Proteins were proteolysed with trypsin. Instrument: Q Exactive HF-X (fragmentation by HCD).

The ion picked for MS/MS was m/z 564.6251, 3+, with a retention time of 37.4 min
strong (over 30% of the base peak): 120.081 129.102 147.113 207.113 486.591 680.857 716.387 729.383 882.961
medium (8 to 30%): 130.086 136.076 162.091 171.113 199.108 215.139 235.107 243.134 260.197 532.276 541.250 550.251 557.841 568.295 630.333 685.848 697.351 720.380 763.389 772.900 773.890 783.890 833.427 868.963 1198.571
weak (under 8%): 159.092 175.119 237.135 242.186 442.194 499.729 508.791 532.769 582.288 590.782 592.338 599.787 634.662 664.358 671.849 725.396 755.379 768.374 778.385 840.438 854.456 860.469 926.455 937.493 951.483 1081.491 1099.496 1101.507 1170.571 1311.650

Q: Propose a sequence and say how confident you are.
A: FSPTQDRPESSTVLK
Confidence: secure

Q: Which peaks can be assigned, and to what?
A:
- immonium F, 120.081
- y1-18, 129.102
- y1-17, 130.086
- y1, 147.113
- internal PT-28, 171.113
- internal PT, 199.108
- a2, 207.113
- b2, 235.107
- y2-18, 242.186
- y2, 260.197
- internal PTQD, 442.194
- y13^3, 486.591
- y9^2, 508.791
- y11^2, 630.333
- y12-18^2, 671.849
- y12^2, 680.857
- y13-18^2, 720.380
- y13^2, 729.383
- y14^2, 772.900
- y8, 860.469